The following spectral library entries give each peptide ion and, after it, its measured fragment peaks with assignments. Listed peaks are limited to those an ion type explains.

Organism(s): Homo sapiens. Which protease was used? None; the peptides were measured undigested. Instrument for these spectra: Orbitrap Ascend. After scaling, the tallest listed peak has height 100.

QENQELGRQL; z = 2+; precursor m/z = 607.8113
230.11	12	a2
240.10	20	b2-H2O
241.08	14	b2-NH3
242.15	8	y2-H2O
243.11	6	int NQ
258.11	12	b2
355.12	22	b3-NH3
372.15	23	b3
399.24	7	y3-NH3
416.26	9	y3
455.27	6	y4-H2O
456.26	14	y4-NH3
469.23	8	b8-H2O²⁺
473.28	100	y4
483.18	18	b4-NH3
533.76	10	b9-NH3²⁺
542.26	15	b9²⁺
586.37	81	y5
599.31	32	parent-NH3²⁺
612.23	26	b5-NH3
715.41	57	y6
826.44	12	y7-NH3
843.47	14	y7
938.44	9	b8-NH3
957.51	98	y8
1086.55	12	y9
Probability correct: 99%

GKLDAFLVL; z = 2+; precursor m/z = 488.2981
120.08	26	F immonium
132.10	59	y1
186.12	4	b2
231.17	17	y2
299.21	5	b3
334.14	5	int DAF
447.22	12	int LDAF
485.27	7	b5
614.33	5	b6-H2O
632.34	51	b6
717.43	8	a7
727.41	7	b7-H2O
745.43	100	b7
844.50	55	b8
Probability correct: 99%

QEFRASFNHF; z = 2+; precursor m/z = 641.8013
110.07	19	H immonium
120.08	8	F immonium
166.09	1	y1
230.11	3	a2
240.10	2	b2-H2O
241.08	2	b2-NH3
258.11	2	b2
285.13	2	y2-H2O
303.15	10	y2
417.19	1	y3
490.73	1	b8²⁺
504.74	2	y8-NH3²⁺
513.25	4	y8²⁺
550.26	4	b9-H2O²⁺
564.26	1	y4
632.32	1	b5
632.80	13	parent-H2O²⁺
633.29	44	parent-NH3²⁺
719.35	2	b6
838.42	3	a7
849.40	3	b7-NH3
866.42	5	b7
952.46	5	a8
962.45	10	b8-H2O
963.43	11	b8-NH3
980.46	48	b8
1025.49	2	y8
1089.52	9	a9
1100.49	11	b9-NH3
1117.52	22	b9
1282.60	100	parent
Probability correct: 99%